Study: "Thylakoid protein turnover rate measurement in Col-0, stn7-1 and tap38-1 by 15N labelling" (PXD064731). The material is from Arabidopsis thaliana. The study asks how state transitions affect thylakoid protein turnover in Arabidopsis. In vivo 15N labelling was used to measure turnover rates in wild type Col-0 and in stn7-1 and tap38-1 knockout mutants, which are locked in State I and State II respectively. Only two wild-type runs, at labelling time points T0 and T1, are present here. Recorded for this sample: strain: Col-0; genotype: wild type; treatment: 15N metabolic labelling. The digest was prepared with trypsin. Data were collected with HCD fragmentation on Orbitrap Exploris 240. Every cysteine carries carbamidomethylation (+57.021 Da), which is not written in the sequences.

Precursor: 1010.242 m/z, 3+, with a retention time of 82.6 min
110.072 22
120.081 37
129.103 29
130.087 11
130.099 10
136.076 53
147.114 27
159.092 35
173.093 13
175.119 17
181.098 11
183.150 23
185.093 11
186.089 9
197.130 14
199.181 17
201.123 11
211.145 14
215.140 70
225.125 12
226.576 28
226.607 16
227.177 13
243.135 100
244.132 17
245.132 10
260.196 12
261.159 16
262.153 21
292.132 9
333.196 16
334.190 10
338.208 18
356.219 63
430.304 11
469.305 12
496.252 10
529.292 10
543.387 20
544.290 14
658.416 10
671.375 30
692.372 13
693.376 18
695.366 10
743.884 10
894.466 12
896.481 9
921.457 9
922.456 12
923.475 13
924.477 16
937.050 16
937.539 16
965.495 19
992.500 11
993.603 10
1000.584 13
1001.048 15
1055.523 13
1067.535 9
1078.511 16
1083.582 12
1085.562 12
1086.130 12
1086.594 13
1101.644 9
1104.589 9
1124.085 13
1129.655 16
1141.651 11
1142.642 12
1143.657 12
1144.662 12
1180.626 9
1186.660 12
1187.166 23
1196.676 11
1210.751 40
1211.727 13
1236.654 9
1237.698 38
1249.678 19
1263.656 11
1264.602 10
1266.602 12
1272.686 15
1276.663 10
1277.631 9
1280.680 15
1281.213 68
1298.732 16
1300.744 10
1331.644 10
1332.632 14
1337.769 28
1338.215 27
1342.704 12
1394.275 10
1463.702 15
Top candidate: EIILSTNSGQIGVLANHAPIATAVDIGILK (prob. 0.99)
Monoisotopic mass: 3027.6968 Da
Explained intensity: 32%
Neutral mass: 3027.704 Da
Order taken from the database: E1-I2, S5-T6, G9-Q10, G12-A18, P19-V24, G27-I28
Annotated peaks: y1 at 147.114; y2 at 260.196; y4 at 430.304; y5 at 543.387; y6 at 658.416; y12 at 1210.751; y19^2 at 937.050; y20^2 at 993.603; y22^2 at 1086.130; y23^2 at 1129.655; y24^2 at 1186.660; b2 at 243.135; b3 at 356.219; b4 at 469.305; y1-18 at 129.103; y1-17 at 130.087; b2-18 at 225.125; b3-18 at 338.208; a2 at 215.140; int ATA at 244.132; imm(H) at 110.072; y24^2 M+1 at 1187.166